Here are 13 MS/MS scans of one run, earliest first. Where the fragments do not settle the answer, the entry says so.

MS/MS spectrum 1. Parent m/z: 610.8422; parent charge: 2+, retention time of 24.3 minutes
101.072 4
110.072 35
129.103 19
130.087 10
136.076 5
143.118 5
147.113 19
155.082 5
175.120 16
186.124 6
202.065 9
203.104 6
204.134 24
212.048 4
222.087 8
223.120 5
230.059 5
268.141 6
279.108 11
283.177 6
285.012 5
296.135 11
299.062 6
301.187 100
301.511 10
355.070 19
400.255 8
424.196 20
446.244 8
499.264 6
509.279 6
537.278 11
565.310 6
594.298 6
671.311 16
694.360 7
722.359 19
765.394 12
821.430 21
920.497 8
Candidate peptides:
1. [+57.0215]-THQIGQVVPGK	possible, 60%
2. TH[+57.0215]QIGQVVPGK	unlikely, 15%
The doubt is over which residue is modified.
Interpreted peaks, taking the likeliest candidate: 301.187 (y3); 110.072 (imm. H); 204.134 (y2); 821.430 (b7); 424.196 (b3); 147.113 (y1); 722.359 (b6); 129.103 (y1-H2O); 296.135 (b2); 537.278 (b4); 130.087 (y1-NH3); 400.255 (y4); 920.497 (b8); 694.360 (a6); 509.279 (b9 2+); 283.177 (y3-H2O); 186.124 (y2-H2O); 594.298 (b5); 268.141 (a2); 155.082 (int(PG)); 101.072 (imm. Q)

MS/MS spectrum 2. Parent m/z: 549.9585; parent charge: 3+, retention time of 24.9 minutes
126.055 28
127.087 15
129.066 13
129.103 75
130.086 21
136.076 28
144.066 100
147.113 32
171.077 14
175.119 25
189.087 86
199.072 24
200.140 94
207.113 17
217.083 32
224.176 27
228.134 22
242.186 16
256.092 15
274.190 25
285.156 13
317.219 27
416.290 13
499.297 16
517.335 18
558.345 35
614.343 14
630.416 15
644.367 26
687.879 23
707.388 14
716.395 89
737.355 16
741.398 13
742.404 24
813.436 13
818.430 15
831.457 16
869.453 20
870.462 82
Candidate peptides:
1. DTGSGDGGGKK[+58.0055]ITVGIK	unlikely, 35%
2. DTGSGDGGGK[+58.0055]KITVGIK	unlikely, 35%
The doubt is over which residue is modified.
Interpreted peaks, taking the likeliest candidate: 716.395 (y15 2+); 189.087 (a2); 129.103 (y1-H2O); 558.345 (y11 2+); 217.083 (b2); 147.113 (y1); 317.219 (y3); 644.367 (y13 2+); 199.072 (b2-H2O); 687.879 (y14 2+); 130.086 (y1-NH3); 517.335 (y5); 242.186 (y2-H2O); 630.416 (y6); 256.092 (b3-H2O); 707.388 (y15-H2O 2+); 416.290 (y4)

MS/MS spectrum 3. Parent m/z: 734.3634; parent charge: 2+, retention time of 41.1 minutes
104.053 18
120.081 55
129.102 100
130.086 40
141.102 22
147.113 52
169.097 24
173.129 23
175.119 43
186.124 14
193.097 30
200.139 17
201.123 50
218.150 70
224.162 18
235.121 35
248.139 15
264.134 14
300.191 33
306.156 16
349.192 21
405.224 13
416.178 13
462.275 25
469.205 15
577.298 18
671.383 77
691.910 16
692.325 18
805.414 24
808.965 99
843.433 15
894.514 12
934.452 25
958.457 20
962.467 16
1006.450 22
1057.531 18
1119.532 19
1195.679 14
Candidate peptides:
1. [+57.0215]-FSNKEIDDLMAK	possible, 60%
2. FSNK[+57.0215]EIDDLMAK	unlikely, 15%
The doubt is over which residue is modified.
Interpreted peaks, taking the likeliest candidate: 129.102 (y1-H2O); 218.150 (y2); 120.081 (imm. F); 147.113 (y1); 201.123 (y2-NH3); 130.086 (y1-NH3); 462.275 (y4); 934.452 (y8); 805.414 (y7); 1006.450 (b8); 349.192 (y3); 1119.532 (b9); 104.053 (imm. M); 577.298 (y5); 692.325 (y6); 200.139 (y2-H2O); 264.134 (a2)

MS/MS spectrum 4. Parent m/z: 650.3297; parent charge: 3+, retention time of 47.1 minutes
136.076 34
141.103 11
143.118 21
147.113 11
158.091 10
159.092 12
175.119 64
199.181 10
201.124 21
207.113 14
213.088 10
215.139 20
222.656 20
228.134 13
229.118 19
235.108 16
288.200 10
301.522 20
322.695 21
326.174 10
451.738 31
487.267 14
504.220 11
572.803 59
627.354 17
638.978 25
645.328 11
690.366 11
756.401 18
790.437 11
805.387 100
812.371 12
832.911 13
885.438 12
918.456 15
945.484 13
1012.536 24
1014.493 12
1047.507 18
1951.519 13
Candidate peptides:
1. [+57.0215]-RLESFDLEEEAERLR	possible, 45%
2. RLE[+57.0215]SFDLEEEAERLR	unlikely, 10%
The doubt is over which residue is modified.
Interpreted peaks, taking the likeliest candidate: 805.387 (b6); 175.119 (y1); 572.803 (y9 2+); 451.738 (y7 2+); 201.124 (int(DL-CO)); 322.695 (y5 2+); 222.656 (y3 2+); 229.118 (int(DL)); 756.401 (y6-NH3); 1047.507 (b8); 627.354 (y5-NH3); 235.108 (int(SF)); 918.456 (b7); 207.113 (int(SF-CO)); 885.438 (y7-NH3); 1014.493 (y8-NH3); 690.366 (b5); 158.091 (y1-NH3); 288.200 (y2)

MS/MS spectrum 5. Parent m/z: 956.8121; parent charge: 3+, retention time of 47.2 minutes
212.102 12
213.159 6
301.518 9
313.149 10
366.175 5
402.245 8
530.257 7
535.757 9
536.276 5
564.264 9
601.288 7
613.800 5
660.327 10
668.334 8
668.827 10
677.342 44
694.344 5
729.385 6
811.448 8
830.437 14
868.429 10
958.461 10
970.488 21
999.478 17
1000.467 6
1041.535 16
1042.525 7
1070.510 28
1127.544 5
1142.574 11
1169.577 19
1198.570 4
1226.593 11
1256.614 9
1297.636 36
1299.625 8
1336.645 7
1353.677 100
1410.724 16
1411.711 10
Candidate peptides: unknown

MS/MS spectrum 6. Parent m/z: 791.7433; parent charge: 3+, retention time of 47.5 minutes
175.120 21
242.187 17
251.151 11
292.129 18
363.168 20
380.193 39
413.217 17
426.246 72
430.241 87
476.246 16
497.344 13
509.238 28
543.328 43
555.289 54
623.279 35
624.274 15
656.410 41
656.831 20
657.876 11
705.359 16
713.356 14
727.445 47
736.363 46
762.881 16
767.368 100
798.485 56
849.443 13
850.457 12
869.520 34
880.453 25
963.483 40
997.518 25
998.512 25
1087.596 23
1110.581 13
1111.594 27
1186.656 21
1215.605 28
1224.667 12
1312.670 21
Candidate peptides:
1. [+43.0058]-SIHENLLGGPPPTHLPDEPGPR	unlikely, 25%
Interpreted peaks: 767.368 (y7); 426.246 (y4); 555.289 (y5); 380.193 (int(IHE)); 1215.605 (y11); 880.453 (y8); 1312.670 (y12); 175.120 (y1); 656.831 (y12 2+); 705.359 (y13 2+); 624.274 (b5); 850.457 (b7)

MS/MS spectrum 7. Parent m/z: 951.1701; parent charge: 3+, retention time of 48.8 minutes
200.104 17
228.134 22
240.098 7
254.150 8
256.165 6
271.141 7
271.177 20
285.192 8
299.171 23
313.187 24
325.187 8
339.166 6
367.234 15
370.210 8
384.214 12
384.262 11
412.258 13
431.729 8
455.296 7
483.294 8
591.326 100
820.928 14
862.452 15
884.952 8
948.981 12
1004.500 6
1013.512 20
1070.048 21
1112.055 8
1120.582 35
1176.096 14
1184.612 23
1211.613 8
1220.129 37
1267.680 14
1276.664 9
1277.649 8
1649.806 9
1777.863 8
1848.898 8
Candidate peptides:
1. VGAALAQTLEQQGHTVAVVDRDPTAFR picked at isotope +1	confident, 99%
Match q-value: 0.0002 | Order taken from the database: V1-A3, H14-D20, R21-D22, P23-R27
Interpreted peaks: 591.326 (y5); 1220.129 (y22 2+); 1120.582 (y20 2+); 313.187 (int(LAQ)); 1184.612 (y21 2+); 299.171 (b4); 228.134 (b3); 1070.048 (y19 2+); 1013.512 (y18 2+); 271.177 (a4); 200.104 (int(AQ)); 862.452 (y7); 1176.096 (y21-NH3 2+); 1267.680 (b13); 820.928 (y15 2+); 412.258 (b5); 948.981 (y17 2+); 384.262 (a5); 1276.664 (y23 2+); 884.952 (y16 2+); 1112.055 (y20-NH3 2+); 1211.613 (y22-NH3 2+); 483.294 (b6); 431.729 (y7 2+); 455.296 (a6); 1004.500 (y18-H2O 2+); 256.165 (int(AAL))

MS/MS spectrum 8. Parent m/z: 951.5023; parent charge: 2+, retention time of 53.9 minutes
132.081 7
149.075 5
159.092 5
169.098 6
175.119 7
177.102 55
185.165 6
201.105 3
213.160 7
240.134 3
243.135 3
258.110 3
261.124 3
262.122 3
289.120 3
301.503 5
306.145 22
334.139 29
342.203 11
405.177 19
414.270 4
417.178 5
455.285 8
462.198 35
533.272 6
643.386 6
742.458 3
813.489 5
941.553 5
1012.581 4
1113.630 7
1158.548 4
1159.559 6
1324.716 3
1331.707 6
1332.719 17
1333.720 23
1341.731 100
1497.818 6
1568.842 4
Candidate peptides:
1. [+57.0215]-FEAGVPMTAQAVGLGAAVR	likely, 70%
Interpreted peaks: 1341.731 (y14); 177.102 (a1); 462.198 (b4); 334.139 (b2); 306.145 (a2); 405.177 (b3); 175.119 (y1); 1113.630 (y12); 643.386 (y7); 1497.818 (y16); 813.489 (y9); 941.553 (y10); 1012.581 (y11); 1568.842 (y17); 742.458 (y8); 258.110 (int(EAG))

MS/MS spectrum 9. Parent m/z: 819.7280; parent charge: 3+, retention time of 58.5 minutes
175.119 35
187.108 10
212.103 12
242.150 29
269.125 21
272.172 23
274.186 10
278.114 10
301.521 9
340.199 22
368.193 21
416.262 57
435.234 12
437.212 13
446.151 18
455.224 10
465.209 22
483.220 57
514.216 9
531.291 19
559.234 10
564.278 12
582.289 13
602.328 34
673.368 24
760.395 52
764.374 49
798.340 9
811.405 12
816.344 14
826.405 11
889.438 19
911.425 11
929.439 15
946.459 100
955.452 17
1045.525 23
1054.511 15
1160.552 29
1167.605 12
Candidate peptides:
1. TDNDLWALPGGGVDVGESAADAAVR picked at isotope +1	confident, 99%
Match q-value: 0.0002 | Order taken from the database: T1-D4, W6-A7, P9-V13
Interpreted peaks: 946.459 (y10); 416.262 (y4); 483.220 (int(PGGGVD)); 760.395 (y8); 764.374 (y17 2+); 175.119 (y1); 602.328 (y6); 242.150 (int(AAV)); 1160.552 (y12); 673.368 (y7); 1045.525 (y11); 368.193 (int(PGGGV)); 269.125 (int(PGGG)); 531.291 (y5); 889.438 (y9); 446.151 (b4); 929.439 (b8); 1054.511 (y22-H2O 2+); 816.344 (b7); 212.103 (int(PGG)); 911.425 (b8-H2O); 274.186 (y2); 559.234 (b5); 798.340 (b7-H2O)

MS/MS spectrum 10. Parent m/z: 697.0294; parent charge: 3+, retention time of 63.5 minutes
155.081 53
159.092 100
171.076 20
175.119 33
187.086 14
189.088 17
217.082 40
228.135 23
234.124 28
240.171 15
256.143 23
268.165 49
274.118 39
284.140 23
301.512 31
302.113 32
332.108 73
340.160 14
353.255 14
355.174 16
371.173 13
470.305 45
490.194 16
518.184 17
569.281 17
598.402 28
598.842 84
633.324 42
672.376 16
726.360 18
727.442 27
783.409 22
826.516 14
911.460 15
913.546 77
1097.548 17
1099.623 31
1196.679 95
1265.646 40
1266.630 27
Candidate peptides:
1. TDDWINFPWSVEKPVVR picked at isotope +1	confident, 98%
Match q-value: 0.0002 | Order taken from the database: T1-D2, I5-N6, P14-V16
Interpreted peaks: 159.092 (imm. W); 1196.679 (y10); 598.842 (y10 2+); 913.546 (y8); 332.108 (b3); 470.305 (y4); 217.082 (b2); 274.118 (int(WS)); 175.119 (y1); 302.113 (int(DW)); 1099.623 (y9); 598.402 (y5); 727.442 (y6); 228.135 (int(IN)); 256.143 (int(PW-CO)); 284.140 (int(PW)); 189.088 (a2); 518.184 (b4); 490.194 (a4); 672.376 (y11 2+); 826.516 (y7); 371.173 (int(PWS))

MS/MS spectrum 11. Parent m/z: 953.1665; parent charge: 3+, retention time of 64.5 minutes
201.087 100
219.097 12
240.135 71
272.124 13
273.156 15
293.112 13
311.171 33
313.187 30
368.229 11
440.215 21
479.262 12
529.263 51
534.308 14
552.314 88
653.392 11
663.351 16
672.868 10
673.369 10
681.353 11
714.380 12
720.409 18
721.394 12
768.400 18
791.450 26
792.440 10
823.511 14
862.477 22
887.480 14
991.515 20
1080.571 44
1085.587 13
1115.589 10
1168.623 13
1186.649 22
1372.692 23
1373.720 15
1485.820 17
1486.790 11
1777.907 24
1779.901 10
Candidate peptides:
1. VSGKPLAGLFDTWLYEPSKPAAPAAAEA	probable, 90%
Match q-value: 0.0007 | Order taken from the database: V1-A7, G8-L9, F10-D11, W13-L14, Y15-E16, P17-K19, P20-A22, P23-A26, E27-A28
Interpreted peaks: 201.087 (y2-H2O); 552.314 (int(PSKPAA)); 240.135 (int(PAA)); 529.263 (y6); 1080.571 (y12); 311.171 (int(AAPA)); 313.187 (int(PSK)); 1777.907 (b16); 1372.692 (y14); 1186.649 (b12); 440.215 (int(PAAAE)); 768.400 (y9); 1485.820 (b14); 273.156 (int(SGK)); 823.511 (b9); 534.308 (b11-H2O 2+); 1168.623 (b12-H2O); 1085.587 (b11); 272.124 (y3-H2O); 293.112 (int(YE)); 479.262 (int(PAAPAA)); 219.097 (y2); 368.229 (int(KPAA)); 653.392 (b7)

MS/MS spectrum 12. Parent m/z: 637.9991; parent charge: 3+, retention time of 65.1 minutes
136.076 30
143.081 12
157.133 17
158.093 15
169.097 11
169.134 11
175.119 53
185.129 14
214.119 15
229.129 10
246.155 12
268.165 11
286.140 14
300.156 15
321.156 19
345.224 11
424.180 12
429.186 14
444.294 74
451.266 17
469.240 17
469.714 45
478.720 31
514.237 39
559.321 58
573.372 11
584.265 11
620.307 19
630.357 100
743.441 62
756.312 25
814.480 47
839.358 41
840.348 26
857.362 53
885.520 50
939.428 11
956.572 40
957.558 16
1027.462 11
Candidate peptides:
1. [+43.0058]-SPGGLDADTVAAALADVVAR	possible, 40%
Interpreted peaks: 630.357 (y6); 444.294 (y4); 743.441 (y7); 559.321 (y5); 175.119 (y1); 857.362 (b9); 885.520 (y9); 814.480 (y8); 839.358 (b9-H2O); 756.312 (b8); 157.133 (int(AL-CO)); 300.156 (int(LDA)); 214.119 (int(AAA)); 158.093 (y1-NH3); 185.129 (int(AL)); 286.140 (int(GLD)); 246.155 (y2); 143.081 (int(AA)); 1027.462 (b11); 345.224 (y3); 229.129 (y2-NH3)

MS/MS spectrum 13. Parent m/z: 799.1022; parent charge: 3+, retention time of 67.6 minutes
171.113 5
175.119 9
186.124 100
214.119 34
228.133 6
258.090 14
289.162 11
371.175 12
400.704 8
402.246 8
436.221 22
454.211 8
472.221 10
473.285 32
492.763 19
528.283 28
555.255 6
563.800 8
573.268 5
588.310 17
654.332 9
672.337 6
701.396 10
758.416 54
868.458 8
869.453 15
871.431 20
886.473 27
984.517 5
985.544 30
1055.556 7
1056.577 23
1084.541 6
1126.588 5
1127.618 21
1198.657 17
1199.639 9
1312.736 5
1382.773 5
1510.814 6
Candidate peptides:
1. [+57.0215]-GVPC[+57.0215]LTTVQALAAAVQGIDALNR	likely, 70%
Interpreted peaks: 186.124 (a2); 758.416 (y7); 214.119 (b2); 473.285 (y4); 985.544 (y9); 886.473 (y8); 1056.577 (y10); 1127.618 (y11); 588.310 (y5); 1198.657 (y12); 869.453 (y8-NH3); 258.090 (int(PC[+57.0215])); 371.175 (int(PC[+57.0215]L)); 289.162 (y2); 472.221 (int(PC[+57.0215]LT)); 701.396 (y6); 175.119 (y1); 868.458 (y8-H2O); 402.246 (y3); 1084.541 (b10); 228.133 (int(VQ)); 672.337 (int(PC[+57.0215]LTTV)); 573.268 (int(PC[+57.0215]LTT)); 1382.773 (y14); 171.113 (int(AV))

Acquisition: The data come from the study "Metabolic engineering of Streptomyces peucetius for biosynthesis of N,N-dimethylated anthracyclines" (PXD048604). Species of origin: Streptomyces peucetius subsp. caesius. The protease used was trypsin. Mass spectrometer Q Exactive HF, fragmentation HCD.